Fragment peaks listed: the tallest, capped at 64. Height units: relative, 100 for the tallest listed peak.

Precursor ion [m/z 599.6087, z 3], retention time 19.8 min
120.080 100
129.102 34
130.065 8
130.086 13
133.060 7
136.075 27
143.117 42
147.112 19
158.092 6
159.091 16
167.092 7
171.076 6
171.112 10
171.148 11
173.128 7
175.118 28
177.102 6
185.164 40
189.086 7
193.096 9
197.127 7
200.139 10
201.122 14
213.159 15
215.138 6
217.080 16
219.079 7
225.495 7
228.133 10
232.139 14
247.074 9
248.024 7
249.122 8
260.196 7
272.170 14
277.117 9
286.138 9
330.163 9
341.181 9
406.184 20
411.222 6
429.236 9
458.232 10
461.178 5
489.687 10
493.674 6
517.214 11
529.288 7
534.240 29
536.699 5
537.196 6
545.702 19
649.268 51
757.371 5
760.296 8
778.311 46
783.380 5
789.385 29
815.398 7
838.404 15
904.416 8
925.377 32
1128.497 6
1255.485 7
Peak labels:
y1: 175.12
y2: 232.14
y3: 406.18
y4: 534.24
y5: 649.27
y6: 778.31
y7: 925.38
y11: 1255.49
b2: 213.16
b4: 429.24
y1-NH3: 158.09
y4-NH3: 517.21
y6-H2O: 760.30
b4-H2O: 411.22
b8-H2O: 783.38
a2: 185.16
int LG-CO: 143.12
int LG: 171.11
int IS-CO: 173.13
int SE-CO: 189.09
int IS: 201.12
int SE: 217.08
int FE-CO: 249.12
int FE: 277.12
int LGD: 286.14
int ISE: 330.16
imm. F: 120.08
ID: VISELGDSAFEDQC[Propionamide]GR [0.90]
Modifications: propionamide on C14 | Elemental formula: C74H117N21O29S | Error: -0.2 ppm | Explained intensity: 59% | Bonds covered: 10 of 15 | Precursor neutral mass: 1795.804 Da | Order not fixed by the main ion series: V1-I2, S3-E4, G6-A9

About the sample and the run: Taxon: Arabidopsis thaliana. The peptides come from proteins digested with trypsin. Acquisition details: instrument LTQ, fragmentation HCD.